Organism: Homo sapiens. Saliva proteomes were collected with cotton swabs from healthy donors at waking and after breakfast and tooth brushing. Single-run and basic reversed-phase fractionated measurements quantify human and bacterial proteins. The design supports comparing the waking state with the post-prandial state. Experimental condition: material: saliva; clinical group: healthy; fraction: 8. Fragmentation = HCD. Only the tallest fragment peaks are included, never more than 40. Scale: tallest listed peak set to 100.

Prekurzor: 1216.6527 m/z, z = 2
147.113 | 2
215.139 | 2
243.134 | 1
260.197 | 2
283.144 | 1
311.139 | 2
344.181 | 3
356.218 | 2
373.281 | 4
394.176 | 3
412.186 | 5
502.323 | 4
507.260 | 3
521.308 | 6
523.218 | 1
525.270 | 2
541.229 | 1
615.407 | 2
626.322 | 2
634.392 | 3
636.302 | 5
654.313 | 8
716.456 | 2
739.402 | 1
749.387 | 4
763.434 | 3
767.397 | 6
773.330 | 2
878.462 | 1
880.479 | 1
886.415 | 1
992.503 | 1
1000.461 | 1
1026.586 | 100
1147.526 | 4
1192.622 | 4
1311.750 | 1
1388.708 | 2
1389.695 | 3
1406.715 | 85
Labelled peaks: y1 = 147.11; y2 = 260.20; y4 = 521.31; y5 = 634.39; y6 = 763.43; y7 = 878.46; y8 = 992.50; y10 = 1192.62; y12 = 1406.72; b9 = 1026.59; y12-H2O = 1388.71; y12-NH3 = 1389.70; b8-H2O = 880.48; internal EL-CO = 215.14; internal EL = 243.13
Best candidate: LN[+0.9840]KVELEAKVDSLNDEINFLK
Match confidence: likely
Next best: LNKVELEAKVDSLNDEINFLK as its M+1 isotope [long shot]
From protein: Keratin, type II cytoskeletal 4 (KRT4, P19013); Position in protein: 253-273